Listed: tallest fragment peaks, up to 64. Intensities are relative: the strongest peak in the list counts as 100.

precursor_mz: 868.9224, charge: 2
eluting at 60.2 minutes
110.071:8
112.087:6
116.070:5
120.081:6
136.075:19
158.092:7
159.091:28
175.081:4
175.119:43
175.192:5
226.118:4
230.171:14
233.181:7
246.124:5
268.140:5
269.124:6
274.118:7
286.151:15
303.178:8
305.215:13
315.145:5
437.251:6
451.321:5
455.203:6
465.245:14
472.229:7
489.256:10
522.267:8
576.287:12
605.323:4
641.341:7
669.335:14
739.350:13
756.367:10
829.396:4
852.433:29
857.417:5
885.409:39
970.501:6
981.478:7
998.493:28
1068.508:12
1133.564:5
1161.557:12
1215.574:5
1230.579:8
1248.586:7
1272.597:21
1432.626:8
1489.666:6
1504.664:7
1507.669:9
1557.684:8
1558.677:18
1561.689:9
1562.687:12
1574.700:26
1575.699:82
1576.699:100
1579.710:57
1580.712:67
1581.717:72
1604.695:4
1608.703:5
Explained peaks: 175.119 = y1 | 885.409 = b5 | 852.433 = y6 | 998.493 = b6 | 159.091 = Imm-W | 1272.597 = y10 | 136.075 = Imm-Y | 286.151 = y2-NH3 | 465.245 = b1 | 669.335 = b3 | 305.215 = tag ion | 739.350 = y5 | 576.287 = y4 | 1161.557 = b7 | 1068.508 = y8 | 756.367 = b4 | 489.256 = y3 | 1230.579 = b8-H2O | 522.267 = b2 | 303.178 = y2 | 158.092 = y1-NH3 | 1248.586 = b8 | 472.229 = y3-NH3 | 641.341 = a3 | 981.478 = y7 | 112.087 = Imm-R-NH3 | 970.501 = a6 | 437.251 = a1 | 120.081 = Imm-F | 1215.574 = y9 | 857.417 = a5 | 1133.564 = a7
Leading candidate: [TMTpro]-C[Carbamidomethyl]GFSELYSWQR
Est. probability: 99%
Mods: a TMTpro tag on the N-terminus and carbamidomethylation on C1
Bonds covered: 10 of 10
Species: Homo sapiens
Residues whose order the peaks leave open: none

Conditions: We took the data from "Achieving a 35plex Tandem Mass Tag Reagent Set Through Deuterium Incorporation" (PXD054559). The material is from Homo sapiens. Sample details: material: cells. Digestion of the proteins employed trypsin. These are HCD spectra.